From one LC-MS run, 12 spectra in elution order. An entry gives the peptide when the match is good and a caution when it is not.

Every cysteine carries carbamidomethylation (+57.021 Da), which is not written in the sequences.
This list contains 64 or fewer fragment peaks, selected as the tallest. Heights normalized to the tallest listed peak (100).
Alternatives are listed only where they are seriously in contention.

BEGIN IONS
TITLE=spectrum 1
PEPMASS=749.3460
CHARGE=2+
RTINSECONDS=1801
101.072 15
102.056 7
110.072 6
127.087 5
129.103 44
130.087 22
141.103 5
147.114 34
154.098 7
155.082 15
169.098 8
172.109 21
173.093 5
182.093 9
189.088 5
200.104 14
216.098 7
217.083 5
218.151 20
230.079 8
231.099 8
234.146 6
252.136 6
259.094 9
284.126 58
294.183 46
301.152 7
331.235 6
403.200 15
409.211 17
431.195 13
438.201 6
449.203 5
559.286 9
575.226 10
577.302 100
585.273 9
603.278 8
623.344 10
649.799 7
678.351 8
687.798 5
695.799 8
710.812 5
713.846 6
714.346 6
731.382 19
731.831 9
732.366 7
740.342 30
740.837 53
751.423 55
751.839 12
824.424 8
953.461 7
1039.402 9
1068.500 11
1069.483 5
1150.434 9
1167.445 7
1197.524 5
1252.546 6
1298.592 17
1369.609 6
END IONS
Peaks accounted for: no ion series assigned
Sequence: unknown

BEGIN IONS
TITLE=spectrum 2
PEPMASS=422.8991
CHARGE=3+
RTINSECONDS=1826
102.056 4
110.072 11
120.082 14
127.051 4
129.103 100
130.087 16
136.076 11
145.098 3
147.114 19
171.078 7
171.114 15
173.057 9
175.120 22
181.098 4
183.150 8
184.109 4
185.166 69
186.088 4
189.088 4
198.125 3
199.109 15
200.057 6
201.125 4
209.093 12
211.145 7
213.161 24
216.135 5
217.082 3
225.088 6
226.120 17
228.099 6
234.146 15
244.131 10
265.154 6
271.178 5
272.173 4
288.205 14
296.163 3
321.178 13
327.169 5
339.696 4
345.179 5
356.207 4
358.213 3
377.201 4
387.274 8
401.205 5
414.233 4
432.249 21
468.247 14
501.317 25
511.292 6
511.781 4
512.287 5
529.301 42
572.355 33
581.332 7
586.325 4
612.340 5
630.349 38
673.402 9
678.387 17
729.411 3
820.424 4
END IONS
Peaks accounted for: 147.11 (y1), 234.15 (y2), 321.18 (y3), 468.25 (y4), 581.33 (y5), 678.39 (y6), 339.70 (y6 2+), 511.78 (y9 2+), 244.13 (b2), 345.18 (b3), 129.10 (y1-H2O), 130.09 (y1-NH3), 226.12 (b2-H2O), 327.17 (b3-H2O), 216.14 (a2), 358.21 (internal PLF), 120.08 (imm F), 512.29 (y9 2+ iso1)
Sequence: DKTDKPLFSSK selected as M+1, very strong, 99%
Mods: none
Organism: Candida albicans

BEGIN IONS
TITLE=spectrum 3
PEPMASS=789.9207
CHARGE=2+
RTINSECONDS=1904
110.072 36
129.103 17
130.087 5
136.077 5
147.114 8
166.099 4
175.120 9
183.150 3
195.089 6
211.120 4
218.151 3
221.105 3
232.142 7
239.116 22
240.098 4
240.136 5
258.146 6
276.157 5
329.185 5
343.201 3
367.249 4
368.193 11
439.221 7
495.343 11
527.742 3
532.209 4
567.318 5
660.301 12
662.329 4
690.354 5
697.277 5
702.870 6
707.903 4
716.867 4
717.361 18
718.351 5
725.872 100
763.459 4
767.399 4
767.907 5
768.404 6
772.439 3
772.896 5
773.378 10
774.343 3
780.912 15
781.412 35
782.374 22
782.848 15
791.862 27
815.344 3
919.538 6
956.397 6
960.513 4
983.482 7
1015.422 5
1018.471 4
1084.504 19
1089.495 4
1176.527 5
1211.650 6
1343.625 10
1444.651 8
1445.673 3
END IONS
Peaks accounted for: no ion series assigned
Sequence: no reliable match

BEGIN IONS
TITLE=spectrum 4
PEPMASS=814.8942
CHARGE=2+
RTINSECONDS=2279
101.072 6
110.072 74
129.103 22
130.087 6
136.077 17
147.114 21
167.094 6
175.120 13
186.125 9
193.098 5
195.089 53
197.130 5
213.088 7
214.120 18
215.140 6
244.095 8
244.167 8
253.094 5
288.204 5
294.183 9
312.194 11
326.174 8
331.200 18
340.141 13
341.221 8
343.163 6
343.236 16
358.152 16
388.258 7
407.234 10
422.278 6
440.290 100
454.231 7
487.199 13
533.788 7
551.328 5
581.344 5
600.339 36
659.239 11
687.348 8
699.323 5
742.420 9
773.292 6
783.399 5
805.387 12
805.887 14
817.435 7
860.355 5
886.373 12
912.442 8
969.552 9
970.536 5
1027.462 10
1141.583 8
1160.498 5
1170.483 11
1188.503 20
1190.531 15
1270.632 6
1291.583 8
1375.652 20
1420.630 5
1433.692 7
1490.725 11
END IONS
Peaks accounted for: 147.11 (y1), 343.24 (y3), 440.29 (y4), 742.42 (y7), 969.55 (y10), 1141.58 (y12), 1270.63 (y13), 1433.69 (y14), 1490.73 (y15), 195.09 (b2), 358.15 (b3), 487.20 (b4), 659.24 (b6), 773.29 (b8), 886.37 (b9), 1188.50 (b12), 129.10 (y1-H2O), 130.09 (y1-NH3), 422.28 (y4-H2O), 551.33 (y5-NH3), 533.79 (y11-H2O 2+), 340.14 (b3-H2O), 1170.48 (b12-H2O), 167.09 (a2), 1160.50 (a12), 805.39 (prec-H2O 2+), 805.89 (prec-NH3 2+), 197.13 (internal PV), 294.18 (internal PPV), 343.16 (internal DGGI), 101.07 (imm Q), 110.07 (imm H), 136.08 (imm Y)
Sequence: HGYEGDGGISSQPPVK selected as M+1, very strong, 99%
Mods: none
Organism: Candida albicans

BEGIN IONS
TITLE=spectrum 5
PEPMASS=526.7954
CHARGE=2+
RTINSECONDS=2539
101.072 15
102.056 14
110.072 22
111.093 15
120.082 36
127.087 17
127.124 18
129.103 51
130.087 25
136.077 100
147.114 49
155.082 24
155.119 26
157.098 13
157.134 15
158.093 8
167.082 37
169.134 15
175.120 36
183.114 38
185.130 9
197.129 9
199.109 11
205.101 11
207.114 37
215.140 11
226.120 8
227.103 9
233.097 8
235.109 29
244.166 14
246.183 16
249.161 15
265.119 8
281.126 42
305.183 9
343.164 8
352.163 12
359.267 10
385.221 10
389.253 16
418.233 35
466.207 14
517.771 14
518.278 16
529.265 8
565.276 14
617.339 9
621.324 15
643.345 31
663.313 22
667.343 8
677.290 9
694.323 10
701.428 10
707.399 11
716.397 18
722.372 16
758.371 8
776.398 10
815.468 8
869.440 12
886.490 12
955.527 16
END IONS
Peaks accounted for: 147.11 (y1), 418.23 (y4), 716.40 (y7), 815.47 (y8), 235.11 (b2), 129.10 (y1-H2O), 130.09 (y1-NH3), 529.27 (y5-NH3), 207.11 (a2), 101.07 (imm Q), 136.08 (imm Y)
Sequence: YAVGLQPSSK selected as M+3, very strong, 99%
Mods: none
Organism: Candida albicans

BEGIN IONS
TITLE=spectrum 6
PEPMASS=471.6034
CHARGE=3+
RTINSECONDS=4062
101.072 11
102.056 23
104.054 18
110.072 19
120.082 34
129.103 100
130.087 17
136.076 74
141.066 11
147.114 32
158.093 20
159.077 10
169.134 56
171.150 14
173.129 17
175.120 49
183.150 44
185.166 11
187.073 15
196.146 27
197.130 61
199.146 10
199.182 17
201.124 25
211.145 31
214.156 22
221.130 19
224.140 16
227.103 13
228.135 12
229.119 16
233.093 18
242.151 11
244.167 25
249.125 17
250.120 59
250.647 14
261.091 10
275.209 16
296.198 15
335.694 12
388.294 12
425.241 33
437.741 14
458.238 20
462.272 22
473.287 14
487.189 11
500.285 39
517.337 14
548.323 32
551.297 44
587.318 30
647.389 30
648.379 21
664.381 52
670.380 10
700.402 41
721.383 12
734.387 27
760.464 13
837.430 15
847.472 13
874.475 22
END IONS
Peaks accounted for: 147.11 (y1), 275.21 (y2), 388.29 (y3), 517.34 (y4), 648.38 (y5), 874.48 (y7), 437.74 (y7 2+), 211.15 (b2), 129.10 (y1-H2O), 130.09 (y1-NH3), 183.15 (a2), 102.06 (imm E), 104.05 (imm M)
Sequence: IPVVEPEMEIKK selected as M+1, very strong, 98%
Mods: none
Organism: Candida albicans

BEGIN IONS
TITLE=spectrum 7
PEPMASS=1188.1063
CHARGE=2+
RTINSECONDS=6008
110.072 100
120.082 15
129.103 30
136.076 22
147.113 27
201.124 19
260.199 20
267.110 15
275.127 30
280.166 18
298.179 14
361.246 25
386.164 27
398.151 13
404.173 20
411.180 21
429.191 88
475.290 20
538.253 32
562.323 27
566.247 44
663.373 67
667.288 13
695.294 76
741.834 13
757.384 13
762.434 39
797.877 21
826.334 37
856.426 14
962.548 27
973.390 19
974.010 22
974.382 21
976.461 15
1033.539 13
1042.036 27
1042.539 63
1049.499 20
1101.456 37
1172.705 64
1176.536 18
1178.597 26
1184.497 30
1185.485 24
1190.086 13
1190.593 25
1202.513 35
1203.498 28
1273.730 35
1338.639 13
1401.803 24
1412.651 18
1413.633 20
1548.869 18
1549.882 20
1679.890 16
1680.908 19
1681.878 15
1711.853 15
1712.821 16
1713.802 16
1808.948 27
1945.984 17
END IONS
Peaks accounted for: 147.11 (y1), 260.20 (y2), 361.25 (y3), 475.29 (y4), 562.32 (y5), 663.37 (y6), 762.43 (y7), 962.55 (y9), 1172.71 (y11), 1273.73 (y12), 1401.80 (y13), 1548.87 (y14), 1679.89 (y15), 1808.95 (y16), 1945.98 (y17), 1042.04 (y18 2+), 429.19 (b3), 566.25 (b4), 695.29 (b5), 826.33 (b6), 973.39 (b7), 1101.46 (b8), 1202.51 (b9), 1412.65 (b11), 1711.85 (b14), 856.43 (b14 2+), 129.10 (y1-H2O), 1033.54 (y18-NH3 2+), 411.18 (b3-H2O), 1184.50 (b9-H2O), 1185.49 (b9-NH3), 741.83 (b12-NH3 2+), 797.88 (b13-H2O 2+), 1049.50 (b18-NH3 2+), 538.25 (a4), 1178.60 (prec-H2O 2+), 201.12 (internal IS), 267.11 (internal HE), 275.13 (internal HH), 280.17 (internal PIS-H2O), 298.18 (internal PIS), 398.15 (internal HEM), 110.07 (imm H), 120.08 (imm F), 136.08 (imm Y), 1042.54 (y18 2+ iso1), 1549.88 (y14 iso1)
Sequence: YQHHEMFQTPISLVTSNTIK selected as M+1, very strong, 99%
Mods: none
Organism: Candida albicans

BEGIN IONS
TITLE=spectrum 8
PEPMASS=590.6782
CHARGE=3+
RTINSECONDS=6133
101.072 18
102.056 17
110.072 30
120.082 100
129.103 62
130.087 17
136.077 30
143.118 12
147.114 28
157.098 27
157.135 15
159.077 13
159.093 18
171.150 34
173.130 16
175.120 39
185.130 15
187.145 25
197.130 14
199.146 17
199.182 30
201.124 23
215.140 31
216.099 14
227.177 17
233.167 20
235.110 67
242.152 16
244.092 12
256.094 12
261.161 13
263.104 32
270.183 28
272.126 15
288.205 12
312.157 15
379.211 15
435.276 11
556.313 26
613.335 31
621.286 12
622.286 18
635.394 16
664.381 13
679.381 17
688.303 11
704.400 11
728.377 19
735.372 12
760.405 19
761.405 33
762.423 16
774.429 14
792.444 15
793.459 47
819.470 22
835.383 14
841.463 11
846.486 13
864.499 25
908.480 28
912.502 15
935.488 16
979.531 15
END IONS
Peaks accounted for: 175.12 (y1), 288.21 (y2), 435.28 (y3), 635.39 (y5), 793.46 (y7), 864.50 (y8), 242.15 (b2), 379.21 (b3), 792.44 (b7), 846.49 (y8-H2O), 819.47 (y15-H2O 2+), 774.43 (b7-H2O), 101.07 (imm Q), 110.07 (imm H), 120.08 (imm F)
Sequence: LQHIQTALAGTSLFIR selected as M+1, very strong, 99%
Mods: none
Organism: Candida albicans

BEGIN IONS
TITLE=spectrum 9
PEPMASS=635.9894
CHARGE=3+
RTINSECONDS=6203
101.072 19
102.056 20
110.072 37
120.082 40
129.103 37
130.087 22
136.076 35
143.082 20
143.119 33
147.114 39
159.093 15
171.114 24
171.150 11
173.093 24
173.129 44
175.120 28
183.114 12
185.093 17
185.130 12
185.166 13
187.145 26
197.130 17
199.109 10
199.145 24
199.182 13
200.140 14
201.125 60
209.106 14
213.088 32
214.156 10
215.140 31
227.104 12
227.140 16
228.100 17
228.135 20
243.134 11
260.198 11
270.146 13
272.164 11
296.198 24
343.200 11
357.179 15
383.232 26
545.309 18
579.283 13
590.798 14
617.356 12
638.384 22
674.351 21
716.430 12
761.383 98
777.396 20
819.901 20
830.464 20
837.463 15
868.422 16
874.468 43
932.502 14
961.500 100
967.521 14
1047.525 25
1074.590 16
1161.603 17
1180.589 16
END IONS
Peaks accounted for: 147.11 (y1), 932.50 (y9), 1180.59 (y11), 590.80 (y11 2+), 819.90 (y15 2+), 868.42 (y16 2+), 579.28 (y16 3+), 171.11 (b2), 129.10 (y1-H2O), 130.09 (y1-NH3), 200.14 (y2-H2O), 201.13 (y2-NH3), 143.12 (a2), 102.06 (imm E)
Sequence: VAPDLTEPEIESIANSAK with a sodium ion in place of a proton (+21.982 Da); the site is not settled, weak, 40%

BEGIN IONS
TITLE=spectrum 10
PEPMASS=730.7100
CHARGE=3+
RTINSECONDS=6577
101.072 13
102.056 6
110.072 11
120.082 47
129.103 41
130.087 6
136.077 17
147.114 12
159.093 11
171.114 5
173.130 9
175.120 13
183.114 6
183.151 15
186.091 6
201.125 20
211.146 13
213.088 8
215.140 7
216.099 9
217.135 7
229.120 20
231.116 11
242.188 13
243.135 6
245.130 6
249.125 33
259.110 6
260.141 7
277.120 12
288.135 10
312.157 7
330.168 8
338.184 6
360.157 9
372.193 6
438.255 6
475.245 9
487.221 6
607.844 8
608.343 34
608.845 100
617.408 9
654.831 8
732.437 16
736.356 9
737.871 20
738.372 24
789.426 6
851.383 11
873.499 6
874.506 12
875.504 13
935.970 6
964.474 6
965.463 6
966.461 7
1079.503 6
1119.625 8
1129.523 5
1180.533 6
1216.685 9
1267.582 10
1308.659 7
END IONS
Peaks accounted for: 175.12 (y1), 737.87 (y12 2+), 201.13 (b2), 372.19 (b4), 183.11 (b2-H2O), 173.13 (a2), 101.07 (imm Q), 110.07 (imm H), 120.08 (imm F), 136.08 (imm Y), 738.37 (y12 2+ iso1)
Sequence: VTGNTQLPPLFSLGYHQCR selected as M+2, very weak, 30%

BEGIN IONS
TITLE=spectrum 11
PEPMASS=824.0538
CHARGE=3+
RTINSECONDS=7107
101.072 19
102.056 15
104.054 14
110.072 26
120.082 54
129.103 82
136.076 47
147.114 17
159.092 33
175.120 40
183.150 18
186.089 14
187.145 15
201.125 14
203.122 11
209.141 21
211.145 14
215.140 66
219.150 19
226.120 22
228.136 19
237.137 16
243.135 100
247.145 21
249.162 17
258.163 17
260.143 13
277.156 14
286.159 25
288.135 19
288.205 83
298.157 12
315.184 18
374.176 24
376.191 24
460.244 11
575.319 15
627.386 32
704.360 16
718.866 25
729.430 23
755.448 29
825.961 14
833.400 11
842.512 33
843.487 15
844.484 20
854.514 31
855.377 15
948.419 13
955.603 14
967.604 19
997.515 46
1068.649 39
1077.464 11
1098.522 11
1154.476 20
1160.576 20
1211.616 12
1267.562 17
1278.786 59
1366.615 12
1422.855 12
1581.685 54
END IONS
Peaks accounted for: 175.12 (y1), 288.21 (y2), 575.32 (y5), 704.36 (y6), 833.40 (y7), 948.42 (y8), 1077.46 (y9), 1581.69 (y13), 855.38 (y14 2+), 243.14 (b2), 374.18 (b3), 215.14 (a2), 102.06 (imm E), 104.05 (imm M), 120.08 (imm F), 159.09 (imm W)
Sequence: IEMVTWKPMFEEDEETADIR selected as M+1, very strong, 99%
Mods: none
Organism: Candida albicans

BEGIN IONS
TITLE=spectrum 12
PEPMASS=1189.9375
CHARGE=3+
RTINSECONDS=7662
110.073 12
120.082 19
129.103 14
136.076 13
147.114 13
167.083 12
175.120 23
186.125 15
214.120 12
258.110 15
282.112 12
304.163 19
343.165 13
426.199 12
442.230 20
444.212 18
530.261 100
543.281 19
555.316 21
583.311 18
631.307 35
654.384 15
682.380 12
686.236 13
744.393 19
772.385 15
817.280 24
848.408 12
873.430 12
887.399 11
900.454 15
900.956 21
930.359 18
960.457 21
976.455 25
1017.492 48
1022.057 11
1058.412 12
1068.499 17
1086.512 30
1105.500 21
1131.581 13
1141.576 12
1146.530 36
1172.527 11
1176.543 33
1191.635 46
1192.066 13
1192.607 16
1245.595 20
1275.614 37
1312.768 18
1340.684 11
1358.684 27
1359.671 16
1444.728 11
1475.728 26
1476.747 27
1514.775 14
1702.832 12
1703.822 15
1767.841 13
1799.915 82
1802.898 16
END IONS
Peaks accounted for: 175.12 (y1), 304.16 (y2), 530.26 (y4), 631.31 (y5), 744.39 (y6), 873.43 (y7), 960.46 (y8), 1017.49 (y9), 1146.53 (y10), 1245.60 (y11), 1358.68 (y12), 1514.78 (y14), 1702.83 (y16), 1799.92 (y17), 900.45 (y17 2+), 1192.61 (y23 2+), 214.12 (b2), 444.21 (b4), 543.28 (b5), 772.39 (b8), 1086.51 (b11), 1767.84 (b18), 1340.68 (y12-H2O), 1475.73 (y29-NH3 2+), 426.20 (b4-H2O), 1068.50 (b11-H2O), 186.13 (a2), 343.17 (internal PSTG), 442.23 (internal PSTGV), 555.32 (internal PSTGVL), 583.31 (internal PDSLVA), 900.96 (y17 2+ iso1), 1703.82 (y16 iso1)
Sequence: NVTEVGTANAEPDSLVAVPSTGVLVEGSELTPEER selected as M+1, very strong, 98%
Mods: none
Organism: Candida albicans

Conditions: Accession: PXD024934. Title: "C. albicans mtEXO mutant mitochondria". The biological material was derived from Candida albicans. The sample was digested using trypsin. Acquired on LTQ Orbitrap Elite with HCD.